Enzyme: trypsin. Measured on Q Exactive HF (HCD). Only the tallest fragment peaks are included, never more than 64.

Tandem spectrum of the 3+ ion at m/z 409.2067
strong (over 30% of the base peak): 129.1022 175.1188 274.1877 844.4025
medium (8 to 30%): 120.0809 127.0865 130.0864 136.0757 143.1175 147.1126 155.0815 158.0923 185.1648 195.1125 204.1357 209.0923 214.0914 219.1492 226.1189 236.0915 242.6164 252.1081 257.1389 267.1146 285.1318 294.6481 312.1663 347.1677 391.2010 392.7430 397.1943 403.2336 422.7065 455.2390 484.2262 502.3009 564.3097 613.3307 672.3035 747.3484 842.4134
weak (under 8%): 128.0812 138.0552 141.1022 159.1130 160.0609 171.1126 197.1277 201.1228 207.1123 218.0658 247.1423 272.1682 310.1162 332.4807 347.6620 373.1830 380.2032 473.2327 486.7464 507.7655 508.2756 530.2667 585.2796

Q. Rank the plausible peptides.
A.
1. HFVAVSTHGDR 99%

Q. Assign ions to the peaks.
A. 120.0809 F immonium | 158.0923 y_1-NH3 | 175.1188 y_1 | 242.6164 y_4^2 | 257.1389 a_2 | 285.1318 b_2 | 310.1162 int. HGD | 312.1663 b_6-H2O^2 | 347.1677 y_3 | 455.2390 b_4 | 484.2262 y_4 | 585.2796 y_5 | 672.3035 y_6 | 842.4134 y_8

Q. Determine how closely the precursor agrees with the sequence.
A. The m/z calculates to 409.2073, so the error is -1.4 ppm.

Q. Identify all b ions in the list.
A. b2 and b4.